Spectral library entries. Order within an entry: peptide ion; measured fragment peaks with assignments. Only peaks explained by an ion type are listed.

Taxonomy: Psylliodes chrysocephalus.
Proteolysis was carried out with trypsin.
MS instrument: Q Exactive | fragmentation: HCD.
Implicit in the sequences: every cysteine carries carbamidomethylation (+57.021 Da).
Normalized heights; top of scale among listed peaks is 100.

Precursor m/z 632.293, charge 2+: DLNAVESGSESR
129.11 4 imm R
158.09 10 y1-NH3
175.12 14 y1
186.09 16 internal NA
200.14 6 internal LN-CO
201.12 49 a2
228.13 5 internal LN
229.12 28 b2
262.15 5 y2
285.16 6 internal NAV
325.15 4 b3-H2O
343.16 43 b3
386.20 4 a4
414.20 46 b4
513.26 4 b5
535.25 16 y5
622.28 37 y6
623.78 10 parent-NH3 2+
733.31 5 y7-H2O
751.32 100 y7
850.39 63 y8
921.43 22 y9
1035.47 41 y10
Confidence in the match: 0.99

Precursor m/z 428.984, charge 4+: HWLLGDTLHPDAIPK
129.10 53 y1-H2O
130.09 21 y1-NH3
147.11 51 y1
159.09 28 imm W
226.15 23 y2-H2O
244.17 100 y2
284.12 12 internal PDA
324.14 63 b2
389.22 17 y7 2+
419.22 73 b3-H2O
437.23 86 b3
582.30 21 y11 2+
585.80 25 b10 2+
640.36 39 y6
Confidence in the match: 0.99

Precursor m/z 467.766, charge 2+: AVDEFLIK
72.08 29 imm V
84.08 2 imm K-NH3
86.10 16 imm L/I
120.08 4 imm F
129.10 3 y1-H2O
130.09 3 y1-NH3
143.12 100 a2
147.11 8 y1
171.11 25 b2
187.11 2 internal VD-CO
215.10 2 internal VD
217.08 1 internal DE-CO
245.08 7 internal DE
260.20 10 y2
261.16 2 internal FL
277.12 1 internal EF
286.14 2 b3
373.28 3 y3
390.20 2 internal EFL
392.14 19 internal DEF
505.23 11 internal DEFL
520.35 5 y4
649.39 4 y5
764.42 27 y6
863.48 2 y7
Confidence in the match: 0.99

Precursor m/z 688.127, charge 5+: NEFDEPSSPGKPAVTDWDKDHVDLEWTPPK
244.09 59 b2
244.16 17 y2
283.18 40 internal PGK
341.22 100 y3
374.13 11 b3-NH3
391.16 18 b3
442.27 12 y4
589.29 11 y14 3+
732.88 12 y12 2+
750.37 23 y19 3+
757.39 11 y6
844.43 47 y22 3+
870.48 14 y7
873.45 21 y23 3+
883.43 17 y14 2+
902.45 19 y24 3+
934.80 61 y25 3+
940.95 13 y15 2+
985.50 24 y8
991.47 26 y16 2+
1125.06 43 y19 2+
Confidence in the match: 0.99